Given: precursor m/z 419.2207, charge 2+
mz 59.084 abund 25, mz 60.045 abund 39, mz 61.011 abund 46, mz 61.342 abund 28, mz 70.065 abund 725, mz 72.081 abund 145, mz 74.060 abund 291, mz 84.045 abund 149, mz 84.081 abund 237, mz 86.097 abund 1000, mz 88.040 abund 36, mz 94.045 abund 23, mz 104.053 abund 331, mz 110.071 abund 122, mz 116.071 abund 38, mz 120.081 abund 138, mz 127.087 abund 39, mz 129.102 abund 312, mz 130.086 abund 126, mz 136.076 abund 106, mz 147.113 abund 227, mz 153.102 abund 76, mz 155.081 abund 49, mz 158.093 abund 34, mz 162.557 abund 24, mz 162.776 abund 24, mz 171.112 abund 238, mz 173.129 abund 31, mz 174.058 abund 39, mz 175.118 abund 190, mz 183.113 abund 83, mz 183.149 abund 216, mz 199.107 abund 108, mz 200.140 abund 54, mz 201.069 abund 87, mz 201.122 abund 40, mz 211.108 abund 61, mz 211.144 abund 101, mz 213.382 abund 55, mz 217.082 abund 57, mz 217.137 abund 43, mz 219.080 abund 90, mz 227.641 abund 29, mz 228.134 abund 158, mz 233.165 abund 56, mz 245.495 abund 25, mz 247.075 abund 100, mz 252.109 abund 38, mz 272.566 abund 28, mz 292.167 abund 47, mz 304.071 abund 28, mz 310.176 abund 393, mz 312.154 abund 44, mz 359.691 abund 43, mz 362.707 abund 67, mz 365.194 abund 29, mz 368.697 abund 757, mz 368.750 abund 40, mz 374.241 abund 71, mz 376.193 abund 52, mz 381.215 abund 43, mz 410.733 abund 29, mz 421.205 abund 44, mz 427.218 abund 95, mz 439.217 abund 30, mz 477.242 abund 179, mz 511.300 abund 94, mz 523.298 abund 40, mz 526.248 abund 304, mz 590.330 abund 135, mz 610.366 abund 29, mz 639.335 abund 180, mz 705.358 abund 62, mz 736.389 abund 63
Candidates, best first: {"TPLSEYK": "confident"}
PTMs: none; Calculated mass: 836.4280 Da; Precursor neutral mass: 836.427 Da
Peak identities: 147.113 y1; 310.176 y2; 439.217 y3; 526.248 y4; 639.335 y5; 736.389 y6; 368.697 y6^2; 199.107 b2; 129.102 y1-H2O; 130.086 y1-NH3; 292.167 y2-H2O; 421.205 y3-H2O; 359.691 y6-H2O^2; 381.215 b4-H2O; 74.060 a1; 171.112 a2; 173.129 internal LS-CO; 183.113 internal LS-H2O; 183.149 internal PL-CO; 201.122 internal LS; 211.144 internal PL; 217.082 internal SE; 427.218 internal PLSE; 60.045 immonium S; 70.065 immonium P; 84.045 immonium E-H2O; 84.081 immonium K-NH3; 86.097 immonium L/I; 136.076 immonium Y

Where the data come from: Taxon: Maribacter sp. MAR_2009_72. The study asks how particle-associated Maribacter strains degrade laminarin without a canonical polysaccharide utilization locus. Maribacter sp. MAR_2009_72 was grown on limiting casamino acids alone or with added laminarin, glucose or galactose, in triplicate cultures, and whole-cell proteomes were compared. Sample details: strain: MAR_2009_72 (DSM 29384); material: cells; medium: HaHa_100V with 0.3 g/L casamino acids; treatment: galactose; dose: 2 g/L; time: harvest at OD600 0.25. The proteins underwent trypsin digestion. Instrument: Q Exactive HF (fragmentation by HCD).